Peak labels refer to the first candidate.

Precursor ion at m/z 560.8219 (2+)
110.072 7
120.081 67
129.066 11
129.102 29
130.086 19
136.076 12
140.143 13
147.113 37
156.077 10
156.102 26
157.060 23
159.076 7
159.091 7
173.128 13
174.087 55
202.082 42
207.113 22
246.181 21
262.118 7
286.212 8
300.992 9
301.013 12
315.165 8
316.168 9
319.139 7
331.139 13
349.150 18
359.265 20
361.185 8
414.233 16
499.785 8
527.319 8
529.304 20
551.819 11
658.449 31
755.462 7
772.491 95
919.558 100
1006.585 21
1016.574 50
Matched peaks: 120.081 imm. F; 129.102 y1-H2O; 130.086 y1-NH3; 147.113 y1; 174.087 a2; 202.082 b2; 246.181 y2; 262.118 internal FN; 331.139 b3-H2O; 349.150 b3; 359.265 y3; 361.185 internal FNV; 414.233 internal NVK(lac); 527.319 internal NVK(lac)I; 551.819 precursor-H2O 2+; 658.449 y5; 755.462 y6-NH3; 772.491 y6; 919.558 y7; 1006.585 y8
Ranked matches:
#1 NSFNVK(lac)IVK, probability 0.90
Theoretical neutral mass: 1119.6288 Da
Precursor mass error: +0.4 ppm
Backbone bonds with an ion: 7 of 8
Precursor neutral mass: 1119.629 Da
Residues whose order the peaks leave open: V5-K6

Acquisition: The specimen is from Frankliniella sp. BIOUG14947-G11. The sample: material: whole insect; extract: anti-lactyllysine immunoaffinity enrichment. Enzyme used for proteolysis: trypsin. These are HCD spectra acquired on Q Exactive HF.